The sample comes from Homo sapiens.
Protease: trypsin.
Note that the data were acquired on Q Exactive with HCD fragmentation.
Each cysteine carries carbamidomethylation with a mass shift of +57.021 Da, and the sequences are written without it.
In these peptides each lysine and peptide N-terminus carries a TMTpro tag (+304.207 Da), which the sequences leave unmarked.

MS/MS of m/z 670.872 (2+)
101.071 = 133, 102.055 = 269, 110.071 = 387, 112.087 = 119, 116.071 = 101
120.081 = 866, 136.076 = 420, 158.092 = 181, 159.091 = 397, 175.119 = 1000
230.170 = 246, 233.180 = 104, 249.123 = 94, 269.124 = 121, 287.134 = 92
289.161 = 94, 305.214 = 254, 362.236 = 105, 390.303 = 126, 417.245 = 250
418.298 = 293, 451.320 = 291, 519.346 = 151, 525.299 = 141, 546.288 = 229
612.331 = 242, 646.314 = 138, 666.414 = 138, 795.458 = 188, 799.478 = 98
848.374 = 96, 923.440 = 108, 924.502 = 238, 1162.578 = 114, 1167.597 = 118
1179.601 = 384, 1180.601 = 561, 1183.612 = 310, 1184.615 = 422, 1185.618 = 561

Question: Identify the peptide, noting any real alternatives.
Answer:
1. LTFEELER, 0.99

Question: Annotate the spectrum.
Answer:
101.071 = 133 [none], 102.055 = 269 [E immonium], 110.071 = 387 [none], 112.087 = 119 [R-NH3 immonium], 116.071 = 101 [none]
120.081 = 866 [F immonium], 136.076 = 420 [none], 158.092 = 181 [y1-NH3], 159.091 = 397 [none], 175.119 = 1000 [y1]
230.170 = 246 [none], 233.180 = 104 [none], 249.123 = 94 [none], 269.124 = 121 [none], 287.134 = 92 [y2-NH3]
289.161 = 94 [none], 305.214 = 254 [tag ion], 362.236 = 105 [none], 390.303 = 126 [a1], 417.245 = 250 [y3]
418.298 = 293 [b1], 451.320 = 291 [none], 519.346 = 151 [b2], 525.299 = 141 [none], 546.288 = 229 [y4]
612.331 = 242 [none], 646.314 = 138 [none], 666.414 = 138 [b3], 795.458 = 188 [b4], 799.478 = 98 [none]
848.374 = 96 [none], 923.440 = 108 [y7], 924.502 = 238 [b5], 1162.578 = 114 [none], 1167.597 = 118 [none]
1179.601 = 384 [none], 1180.601 = 561 [none], 1183.612 = 310 [none], 1184.615 = 422 [none], 1185.618 = 561 [none]

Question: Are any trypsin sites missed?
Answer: No missed sites.

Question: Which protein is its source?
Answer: Nexilin (NEXN, Q0ZGT2), residues 249 to 256.